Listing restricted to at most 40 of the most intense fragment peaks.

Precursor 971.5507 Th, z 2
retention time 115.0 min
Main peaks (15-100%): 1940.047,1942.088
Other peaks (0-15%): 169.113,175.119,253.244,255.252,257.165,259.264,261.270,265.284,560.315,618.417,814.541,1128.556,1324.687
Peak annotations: 175.119 is y1; 257.165 is y2-NH3; 560.315 is y5; 618.417 is b3; 814.541 is b5; 1128.556 is y11; 1324.687 is y13; 1942.088 is precursor
Best hit: (tmtpro)-VTIPVPAGVEDGQTVR
Estimated confidence: highly likely
Calculated monoisotopic mass: 1941.0856 Da; Intensity explained: 67%; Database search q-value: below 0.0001

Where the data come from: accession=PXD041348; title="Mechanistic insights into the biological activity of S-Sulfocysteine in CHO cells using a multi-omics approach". The sample was prepared from Cricetulus griseus. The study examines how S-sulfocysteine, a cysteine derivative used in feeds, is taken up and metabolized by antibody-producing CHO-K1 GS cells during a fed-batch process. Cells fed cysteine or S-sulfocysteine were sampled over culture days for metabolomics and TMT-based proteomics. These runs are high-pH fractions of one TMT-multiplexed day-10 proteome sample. Sample details: run type: fraction series; strain: CHO-K1 GS; material: cells; extract: tryptic peptides, high pH reversed-phase fraction; fraction: fraction 3. Proteins were subjected to digestion with trypsin. The instrument in this experiment was timsTOF Pro.